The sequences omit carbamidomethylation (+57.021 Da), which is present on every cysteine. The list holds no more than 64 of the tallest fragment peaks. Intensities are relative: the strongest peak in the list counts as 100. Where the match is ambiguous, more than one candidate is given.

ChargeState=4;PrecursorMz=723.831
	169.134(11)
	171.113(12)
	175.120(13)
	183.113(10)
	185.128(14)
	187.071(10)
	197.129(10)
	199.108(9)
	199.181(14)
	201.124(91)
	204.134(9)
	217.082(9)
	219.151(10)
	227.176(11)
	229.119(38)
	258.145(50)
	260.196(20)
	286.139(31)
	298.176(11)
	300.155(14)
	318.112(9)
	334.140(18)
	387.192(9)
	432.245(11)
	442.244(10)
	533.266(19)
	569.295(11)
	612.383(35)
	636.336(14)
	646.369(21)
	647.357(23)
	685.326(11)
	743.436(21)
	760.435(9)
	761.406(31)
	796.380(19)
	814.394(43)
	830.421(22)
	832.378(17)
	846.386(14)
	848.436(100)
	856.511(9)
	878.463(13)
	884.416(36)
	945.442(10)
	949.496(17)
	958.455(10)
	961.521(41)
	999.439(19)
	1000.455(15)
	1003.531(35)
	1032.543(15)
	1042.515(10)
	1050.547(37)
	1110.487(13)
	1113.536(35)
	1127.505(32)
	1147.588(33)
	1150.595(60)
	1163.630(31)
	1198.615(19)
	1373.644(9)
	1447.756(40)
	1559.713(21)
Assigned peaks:
- 442.244: y4
- 685.326: y7
- 884.416: y9
- 999.439: y10
- 1127.505: y11
- 1373.644: y13
- 1559.713: y15
- 229.119: b2
- 1110.487: y11-17
- 201.124: a2
Ranking:
1) DLSEEELCLLMGEFVQDAQAGDHSAK - fairly confident
Mods: only the fixed ones
Elemental formula: C121H190N32O46S2
Calculated mass: 2891.2953 Da
Intensity explained: 20%
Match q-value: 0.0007
Taxon: Danio rerio

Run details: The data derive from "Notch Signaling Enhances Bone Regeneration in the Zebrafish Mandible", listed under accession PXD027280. Taxonomy: Danio rerio. The sample: material: regenerating mandible tissue. The digest was prepared with trypsin. Instrument of acquisition: Q Exactive HF. Charge deconvolution was applied to those fragments whose charge was readable.